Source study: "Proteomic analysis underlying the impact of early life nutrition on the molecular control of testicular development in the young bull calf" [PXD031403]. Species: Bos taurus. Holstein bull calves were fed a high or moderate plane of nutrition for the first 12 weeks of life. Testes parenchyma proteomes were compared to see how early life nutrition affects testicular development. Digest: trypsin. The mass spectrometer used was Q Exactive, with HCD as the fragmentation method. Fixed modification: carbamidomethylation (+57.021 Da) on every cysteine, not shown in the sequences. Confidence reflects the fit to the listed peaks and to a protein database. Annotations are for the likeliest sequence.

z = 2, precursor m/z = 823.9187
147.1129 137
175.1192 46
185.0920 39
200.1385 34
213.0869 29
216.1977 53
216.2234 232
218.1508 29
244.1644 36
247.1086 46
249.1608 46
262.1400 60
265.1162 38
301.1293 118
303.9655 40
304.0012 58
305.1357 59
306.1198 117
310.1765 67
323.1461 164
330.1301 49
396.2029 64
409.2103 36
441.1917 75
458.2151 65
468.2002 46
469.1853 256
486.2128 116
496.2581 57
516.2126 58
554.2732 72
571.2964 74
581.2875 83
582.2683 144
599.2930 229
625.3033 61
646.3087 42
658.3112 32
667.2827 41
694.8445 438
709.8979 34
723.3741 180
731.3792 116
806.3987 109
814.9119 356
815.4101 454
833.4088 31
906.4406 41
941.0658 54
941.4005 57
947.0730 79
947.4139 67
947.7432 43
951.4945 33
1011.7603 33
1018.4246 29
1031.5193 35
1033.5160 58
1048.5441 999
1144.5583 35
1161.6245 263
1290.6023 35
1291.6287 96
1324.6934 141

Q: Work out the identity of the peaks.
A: {"175.1192": "y1", "247.1086": "internal-YT-H2O", "265.1162": "internal-YT", "301.1293": "internal-HY", "305.1357": "b3-H2O", "306.1198": "b3-NH3", "323.1461": "b3", "458.2151": "a4", "468.2002": "b4-H2O", "469.1853": "b4-NH3", "486.2128": "b4", "571.2964": "a5", "581.2875": "b5-H2O", "582.2683": "b5-NH3", "599.2930": "b5", "723.3741": "y6", "731.3792": "y12++", "814.9119": "precursor-H2O++", "815.4101": "precursor-NH3++", "906.4406": "b8-H2O", "951.4945": "y8", "1031.5193": "y9-NH3", "1048.5441": "y9", "1161.6245": "y10", "1324.6934": "y11"}

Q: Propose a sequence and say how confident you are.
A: QGHYLPLDQGVYTR, 99%